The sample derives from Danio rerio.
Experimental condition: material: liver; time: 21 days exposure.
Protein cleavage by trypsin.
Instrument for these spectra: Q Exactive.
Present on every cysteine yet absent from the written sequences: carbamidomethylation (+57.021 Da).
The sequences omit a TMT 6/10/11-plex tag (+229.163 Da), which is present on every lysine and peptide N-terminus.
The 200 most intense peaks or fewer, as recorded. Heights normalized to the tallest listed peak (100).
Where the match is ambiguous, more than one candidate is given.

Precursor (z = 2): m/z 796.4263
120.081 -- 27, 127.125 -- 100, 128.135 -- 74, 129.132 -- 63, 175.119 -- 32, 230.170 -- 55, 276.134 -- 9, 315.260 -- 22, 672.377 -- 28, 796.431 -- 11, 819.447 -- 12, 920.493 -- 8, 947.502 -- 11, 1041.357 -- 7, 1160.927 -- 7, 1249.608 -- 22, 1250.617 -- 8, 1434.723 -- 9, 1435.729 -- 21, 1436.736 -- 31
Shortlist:
#1 IAEEFQVELER (99%)
PTMs: only the fixed ones
Chemical formula: C68[13C]4H115N16[15N]O23
Mass error: -4.8 ppm
Matched intensity: 87%
Bonds covered: 5 of 10
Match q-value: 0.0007
Protein: Pyruvate carboxylase (pcxb, F1QYZ6)
Measured neutral mass: 1590.838 Da
Explained peaks: 175.119 [y1 +R], 920.493 [y7], 1249.608 [y10 +AEE], 672.377 [b4], 819.447 [b5 +F], 947.502 [b6 +Q], 315.260 [a1], 796.431 [parent²⁺], 276.134 [internal-FQ], 120.081 [imm(F)], 230.170 [cleaved tag], 127.125 [tag reporter], 128.135 [tag reporter], 129.132 [tag reporter], 1250.617 [y10 13C]